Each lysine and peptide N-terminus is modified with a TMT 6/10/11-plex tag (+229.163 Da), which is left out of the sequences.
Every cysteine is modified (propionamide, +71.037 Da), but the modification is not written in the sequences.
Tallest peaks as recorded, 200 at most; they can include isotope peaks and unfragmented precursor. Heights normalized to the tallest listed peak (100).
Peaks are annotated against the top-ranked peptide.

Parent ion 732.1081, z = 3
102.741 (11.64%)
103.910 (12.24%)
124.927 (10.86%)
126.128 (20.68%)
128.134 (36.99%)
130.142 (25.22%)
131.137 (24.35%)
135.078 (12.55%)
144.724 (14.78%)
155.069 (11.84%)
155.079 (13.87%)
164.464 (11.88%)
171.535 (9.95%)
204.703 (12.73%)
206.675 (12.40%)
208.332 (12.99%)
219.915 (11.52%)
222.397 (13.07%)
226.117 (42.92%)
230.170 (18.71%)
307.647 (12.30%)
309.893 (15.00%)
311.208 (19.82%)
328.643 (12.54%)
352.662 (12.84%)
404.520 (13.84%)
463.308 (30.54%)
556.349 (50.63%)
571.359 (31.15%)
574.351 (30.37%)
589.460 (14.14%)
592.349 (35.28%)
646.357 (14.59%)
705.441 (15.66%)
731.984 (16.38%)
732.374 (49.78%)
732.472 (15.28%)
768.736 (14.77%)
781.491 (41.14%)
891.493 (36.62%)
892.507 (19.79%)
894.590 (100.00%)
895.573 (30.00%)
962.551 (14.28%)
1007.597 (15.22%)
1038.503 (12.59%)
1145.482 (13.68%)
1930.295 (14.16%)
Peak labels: {"894.59": "b6", "226.12": "internal PGA", "781.49": "b5", "128.13": "reporter ion", "891.49": "y6", "592.35": "y3", "571.36": "b3", "463.31": "y2", "574.35": "y3-H2O", "130.14": "reporter ion", "131.14": "reporter ion", "126.13": "reporter ion", "230.17": "tag ion", "705.44": "y4", "962.55": "y7"}
Best match: DLLPLLPGAIAGEIESK
Probability correct: 0.99
Next best: -
Mods: only the fixed ones; Elemental formula: C95[13C]8H174N20[15N]2O29; Precursor mass error: -0.1 ppm; Backbone bonds with an ion: 8 of 16; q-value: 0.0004; Source protein: Integrin beta-8 (Itgb8, Q0VBD0); Protein positions: 353-369; Order taken from the database: D1-L3, P4-L5, P7-I10, G12-E13, S16-K17

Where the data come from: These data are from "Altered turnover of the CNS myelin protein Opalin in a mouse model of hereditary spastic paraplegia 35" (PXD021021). In terms of species, the sample is from Mus musculus. The study asks how loss of fatty acid 2-hydroxylase (FA2H), the cause of spastic paraplegia 35, changes the protein make-up of central nervous system myelin. Brain myelin from wild-type and FA2H knockout mice aged 6, 13 and 17 months was compared by TMT-labelled quantitative proteomics. Sample details: material: brain myelin; mixed conditions: wild type and FA2H knockout at 6, 13 and 17 months. Digestion enzyme: trypsin. Measured on LTQ Orbitrap Velos. Fragment m/z values are singly charged equivalents where a charge could be assigned, and as recorded otherwise.